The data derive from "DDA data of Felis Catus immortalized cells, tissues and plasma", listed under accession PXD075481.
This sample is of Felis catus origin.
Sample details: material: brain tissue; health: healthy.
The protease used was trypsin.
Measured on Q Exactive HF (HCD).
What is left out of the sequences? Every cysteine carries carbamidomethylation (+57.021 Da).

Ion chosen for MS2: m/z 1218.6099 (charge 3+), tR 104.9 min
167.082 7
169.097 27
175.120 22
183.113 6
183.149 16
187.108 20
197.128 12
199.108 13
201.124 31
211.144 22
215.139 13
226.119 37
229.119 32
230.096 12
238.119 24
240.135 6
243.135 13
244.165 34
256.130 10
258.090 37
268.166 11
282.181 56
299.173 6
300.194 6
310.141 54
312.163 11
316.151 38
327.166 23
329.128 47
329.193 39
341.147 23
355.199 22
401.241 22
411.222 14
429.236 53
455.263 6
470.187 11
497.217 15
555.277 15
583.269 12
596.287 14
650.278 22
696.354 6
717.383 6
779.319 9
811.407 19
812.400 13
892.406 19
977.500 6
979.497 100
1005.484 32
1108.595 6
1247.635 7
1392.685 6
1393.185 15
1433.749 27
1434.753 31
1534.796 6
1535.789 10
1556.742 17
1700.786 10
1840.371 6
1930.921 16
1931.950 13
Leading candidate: LSVEIPCAPAVSEADLAPDERADVQMEFIQQPK
Est. probability: 90%
Mods: only the fixed ones
Formula: C158H253N41O54S2
Calculated monoisotopic mass: 3652.7753 Da
Precursor mass error: +8.9 ppm
Explained intensity: 35%
Cleavages seen: 8 of 32
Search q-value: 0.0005
Source protein: Microtubule-associated protein (MAP2, A0ABI7YUH5)
Precursor neutral mass: 3652.808 Da
Order not shown by the fragments: L1-S2, P6-A8, P9-A17, P18-D23, V24-Q31, P32-K33
Annotated peaks: 183.113 is b2-H2O; 201.124 is b2; 240.135 is int. APA; 244.165 is y2; 268.166 is int. PAV; 282.181 is b3-H2O; 300.194 is b3; 316.151 is int. SVE; 329.128 is int. PCA; 355.199 is y3-NH3; 401.241 is a4; 411.222 is b4-H2O; 429.236 is b4; 497.217 is int. PCAPA; 555.277 is int. PAVSEA; 596.287 is int. PCAPAV; 1247.635 is y10; 1392.685 is y25^2; 1393.185 is y25^2 13C; 1556.742 is y28^2; 1930.921 is y16